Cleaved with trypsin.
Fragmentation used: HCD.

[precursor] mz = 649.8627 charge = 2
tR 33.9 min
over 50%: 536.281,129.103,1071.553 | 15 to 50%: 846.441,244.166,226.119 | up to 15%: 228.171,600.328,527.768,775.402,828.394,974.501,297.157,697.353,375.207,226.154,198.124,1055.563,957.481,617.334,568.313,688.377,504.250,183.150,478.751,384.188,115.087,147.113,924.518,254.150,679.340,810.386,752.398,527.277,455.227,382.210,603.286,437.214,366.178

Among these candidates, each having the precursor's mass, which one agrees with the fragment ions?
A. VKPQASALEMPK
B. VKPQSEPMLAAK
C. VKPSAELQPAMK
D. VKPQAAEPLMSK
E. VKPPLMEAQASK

Choice A, VKPQASALEMPK.

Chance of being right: 0.99
Annotated peaks: 147.113 y1 +K, 244.166 y2 +P, 375.207 y3 +M, 504.250 y4 +E, 617.334 y5 +L, 688.377 y6 +A, 775.402 y7 +S, 846.441 y8 +A, 974.501 y9 +Q, 1071.553 y10 +P, 536.281 y10^2, 600.328 y11^2 +K, 228.171 b2 +VK, 924.518 b9, 1055.563 b10 +M, 129.103 y1-18, 226.154 y2-18, 957.481 y9-17, 478.751 y9-18^2, 527.277 y10-18^2, 527.768 y10-17^2, 198.124 int PQ-28, 226.119 int PQ, 297.157 int PQA, 384.188 int PQAS, 455.227 int PQASA, 568.313 int PQASAL